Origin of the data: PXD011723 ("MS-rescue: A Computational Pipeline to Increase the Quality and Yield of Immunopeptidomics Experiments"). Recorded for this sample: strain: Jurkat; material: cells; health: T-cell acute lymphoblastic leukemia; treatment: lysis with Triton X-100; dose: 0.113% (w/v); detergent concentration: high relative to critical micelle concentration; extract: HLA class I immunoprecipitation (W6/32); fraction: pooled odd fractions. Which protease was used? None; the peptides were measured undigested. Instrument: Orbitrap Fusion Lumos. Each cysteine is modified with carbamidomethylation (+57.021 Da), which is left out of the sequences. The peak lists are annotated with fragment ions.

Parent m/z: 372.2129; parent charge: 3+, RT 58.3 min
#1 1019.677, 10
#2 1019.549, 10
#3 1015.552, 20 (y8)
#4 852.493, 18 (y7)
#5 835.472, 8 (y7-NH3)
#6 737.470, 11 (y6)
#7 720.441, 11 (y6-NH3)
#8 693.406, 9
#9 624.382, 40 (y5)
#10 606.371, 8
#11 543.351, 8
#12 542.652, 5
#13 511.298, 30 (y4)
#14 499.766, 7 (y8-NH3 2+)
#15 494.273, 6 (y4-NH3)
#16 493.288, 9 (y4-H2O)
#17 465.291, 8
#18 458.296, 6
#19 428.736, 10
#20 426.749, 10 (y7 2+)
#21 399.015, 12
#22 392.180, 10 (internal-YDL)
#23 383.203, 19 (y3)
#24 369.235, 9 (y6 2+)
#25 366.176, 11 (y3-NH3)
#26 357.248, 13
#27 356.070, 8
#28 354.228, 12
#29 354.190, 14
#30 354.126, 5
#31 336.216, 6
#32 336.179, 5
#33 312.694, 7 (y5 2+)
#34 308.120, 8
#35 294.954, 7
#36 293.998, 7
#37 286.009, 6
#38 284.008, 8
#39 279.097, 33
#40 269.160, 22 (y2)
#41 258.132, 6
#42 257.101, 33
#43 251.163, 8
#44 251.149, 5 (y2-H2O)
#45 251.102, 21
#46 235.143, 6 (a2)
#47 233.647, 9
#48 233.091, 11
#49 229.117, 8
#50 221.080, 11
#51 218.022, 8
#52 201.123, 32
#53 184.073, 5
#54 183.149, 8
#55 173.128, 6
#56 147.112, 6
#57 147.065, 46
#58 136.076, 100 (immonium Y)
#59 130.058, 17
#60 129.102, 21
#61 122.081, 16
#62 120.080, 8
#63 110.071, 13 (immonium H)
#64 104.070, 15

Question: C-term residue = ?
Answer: It is leucine or isoleucine (L/I).

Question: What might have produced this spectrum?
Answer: VYDLLKNHL
Reliability: 0.99

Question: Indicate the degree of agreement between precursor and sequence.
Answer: The deviation from the calculated m/z of 372.2134 is -1.2 ppm.

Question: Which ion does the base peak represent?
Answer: The ion observed at m/z 136.076 is immonium Y. It represents the immonium ion of tyrosine.

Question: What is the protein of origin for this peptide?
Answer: M-phase phosphoprotein 8 (MPHOSPH8, Q99549), residues 715 to 723.